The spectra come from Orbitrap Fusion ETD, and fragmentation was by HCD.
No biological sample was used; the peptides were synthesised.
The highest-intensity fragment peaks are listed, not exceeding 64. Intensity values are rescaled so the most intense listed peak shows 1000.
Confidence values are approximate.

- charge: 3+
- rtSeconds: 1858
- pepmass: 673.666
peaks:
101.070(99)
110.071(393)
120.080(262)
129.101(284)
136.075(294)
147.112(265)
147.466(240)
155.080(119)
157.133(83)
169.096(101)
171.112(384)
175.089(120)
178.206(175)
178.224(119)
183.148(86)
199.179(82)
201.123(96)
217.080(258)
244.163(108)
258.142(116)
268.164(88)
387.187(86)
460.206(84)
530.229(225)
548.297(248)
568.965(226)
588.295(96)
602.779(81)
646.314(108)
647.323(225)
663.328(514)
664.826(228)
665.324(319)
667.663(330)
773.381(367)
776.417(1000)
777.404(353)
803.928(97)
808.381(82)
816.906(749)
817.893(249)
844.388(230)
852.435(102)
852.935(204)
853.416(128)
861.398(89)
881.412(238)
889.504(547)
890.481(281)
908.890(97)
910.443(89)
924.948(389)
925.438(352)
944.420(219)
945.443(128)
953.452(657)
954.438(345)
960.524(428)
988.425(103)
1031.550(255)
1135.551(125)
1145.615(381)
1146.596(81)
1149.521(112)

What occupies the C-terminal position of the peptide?
Lysine, written K.

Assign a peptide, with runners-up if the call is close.
1. GLSESGEDVNAAILDESGKK - 99%

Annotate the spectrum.
129.101 → y1-H2O
147.112 → y1
171.112 → b2
201.123 → y4-H2O²⁺
217.080 → internal SE
258.142 → b3
387.187 → b4
548.297 → y5
646.314 → y6-NH3
663.328 → y6
667.663 → prec-H2O³⁺
773.381 → y15²⁺
776.417 → y7
808.381 → y16-NH3²⁺
816.906 → y16²⁺
881.412 → y17²⁺
889.504 → y8
924.948 → y18²⁺
925.438 → y18²⁺ M+1
960.524 → y9
988.425 → b10
1031.550 → y10
1145.615 → y11